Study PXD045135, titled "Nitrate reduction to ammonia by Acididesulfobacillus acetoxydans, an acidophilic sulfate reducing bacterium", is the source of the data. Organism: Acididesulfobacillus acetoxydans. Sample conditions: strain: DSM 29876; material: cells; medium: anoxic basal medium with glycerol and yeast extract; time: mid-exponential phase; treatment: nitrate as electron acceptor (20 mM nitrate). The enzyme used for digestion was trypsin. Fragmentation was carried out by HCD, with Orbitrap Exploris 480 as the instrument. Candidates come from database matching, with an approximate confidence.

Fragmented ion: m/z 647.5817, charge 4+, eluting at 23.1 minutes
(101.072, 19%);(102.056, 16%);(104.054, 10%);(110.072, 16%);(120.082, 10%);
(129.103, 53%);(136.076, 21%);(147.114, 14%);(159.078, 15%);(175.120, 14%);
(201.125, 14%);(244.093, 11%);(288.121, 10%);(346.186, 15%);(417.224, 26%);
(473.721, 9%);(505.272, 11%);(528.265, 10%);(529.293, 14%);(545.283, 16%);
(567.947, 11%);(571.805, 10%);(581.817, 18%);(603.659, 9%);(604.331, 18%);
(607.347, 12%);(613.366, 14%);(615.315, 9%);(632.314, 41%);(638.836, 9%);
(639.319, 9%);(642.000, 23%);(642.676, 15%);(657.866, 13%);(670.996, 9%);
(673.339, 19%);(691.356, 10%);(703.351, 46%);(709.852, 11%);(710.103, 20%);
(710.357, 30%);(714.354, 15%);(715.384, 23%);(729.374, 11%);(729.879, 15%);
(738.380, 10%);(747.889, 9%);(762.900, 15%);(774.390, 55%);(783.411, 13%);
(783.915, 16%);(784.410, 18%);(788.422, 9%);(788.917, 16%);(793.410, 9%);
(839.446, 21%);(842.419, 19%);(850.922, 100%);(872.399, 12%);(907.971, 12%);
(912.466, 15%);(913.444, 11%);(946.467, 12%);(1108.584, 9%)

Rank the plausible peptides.
- AWRAEEEKTGVSLQDIAASQAGNR [very strong, 99%]

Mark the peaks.
175.120: y1
346.186: y3
417.224: y4
545.283: y5
632.314: y6
703.351: y7
774.390: y8
715.384: y14²⁺
872.399: b7
729.374: b13²⁺
793.410: b14²⁺
850.922: b15²⁺
784.410: b14-H2O²⁺
842.419: b15-NH3²⁺
101.072: immonium Q
102.056: immonium E
729.879: b13²⁺ 13C

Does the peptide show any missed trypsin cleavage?
Yes; the enzyme missed 2, after R3 and K8.

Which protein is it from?
nitrate reductase (quinone) (DEACI_1355, A0A8S0WF62), residues 963 to 986.

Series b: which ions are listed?
b7, b13, b14 and b15.

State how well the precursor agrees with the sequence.
The theoretical m/z is 647.5769, which gives an error of +7.4 ppm.